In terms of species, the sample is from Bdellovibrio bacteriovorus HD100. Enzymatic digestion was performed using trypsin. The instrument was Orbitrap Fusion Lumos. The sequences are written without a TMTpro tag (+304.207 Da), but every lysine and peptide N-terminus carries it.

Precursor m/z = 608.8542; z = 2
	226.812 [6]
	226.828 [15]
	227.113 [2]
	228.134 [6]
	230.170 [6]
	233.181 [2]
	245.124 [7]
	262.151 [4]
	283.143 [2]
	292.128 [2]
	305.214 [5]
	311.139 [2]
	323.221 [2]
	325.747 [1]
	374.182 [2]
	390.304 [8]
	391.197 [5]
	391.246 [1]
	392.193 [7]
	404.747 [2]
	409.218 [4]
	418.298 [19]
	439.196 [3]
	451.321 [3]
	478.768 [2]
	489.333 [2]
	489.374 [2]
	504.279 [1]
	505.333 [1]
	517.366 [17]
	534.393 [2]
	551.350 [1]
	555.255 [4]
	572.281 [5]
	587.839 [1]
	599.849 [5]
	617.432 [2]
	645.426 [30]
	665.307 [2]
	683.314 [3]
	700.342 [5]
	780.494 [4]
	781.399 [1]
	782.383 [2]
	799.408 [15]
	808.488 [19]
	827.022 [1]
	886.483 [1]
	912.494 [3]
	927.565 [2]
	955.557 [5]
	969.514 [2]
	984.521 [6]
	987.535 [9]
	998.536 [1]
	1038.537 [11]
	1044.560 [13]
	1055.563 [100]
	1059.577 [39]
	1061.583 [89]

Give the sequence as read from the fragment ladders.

At charge 2+, a precursor m/z of 608.8542 gives a neutral mass of 1215.694 Da.

The y-ion series, read from the C-terminus, with a start of 19.018 (water plus a proton):
y2 262.151: +243.133 = a gap, perhaps R + S
y3 409.218: +147.067 = F
y4 572.281: +163.063 = Y
y5 700.342: +128.061 = Q
y6 799.408: +99.066 = V
Subtracting the last y ion from MH+: 417.29 = L/I with the terminal +304.21

b ions, from the N-terminus, starting at a proton (1.007):
b1 418.298: +417.291 = L/I with the terminal +304.21
b2 517.366: +99.068 = V
b3 645.426: +128.060 = Q
b4 808.488: +163.062 = Y
b5 955.557: +147.069 = F
End of the b ladder to MH+ - H2O: 243.13 = a gap, perhaps R + S

What the steps support is LVQYF[gap 243.133]; they leave the rest open. I and L are not distinguished.

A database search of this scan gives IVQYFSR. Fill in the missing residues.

Gap 243.133 -> SR (243.133)
Its calculated mass is 1215.694 Da, and the precursor gives 1215.694.

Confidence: fairly confident, 90%
Other possibilities: LVQYFSR [doubtful, 5%]
Ion assignments for the first candidate:
y2-NH3 245.124
y2 262.151
tag ion 305.214
a1 390.304
VQY internal 391.197
y3-NH3 392.193
y3 409.218
b1 418.298
QYF internal 439.196
a2 489.374
b2 517.366
y4-NH3 555.255
y4 572.281
prec-H2O++ 599.849
a3 617.432
b3 645.426
y5-NH3 683.314
y5 700.342
a4 780.494
y6-H2O 781.399
y6-NH3 782.383
y6 799.408
b4 808.488
a5 927.565
b5 955.557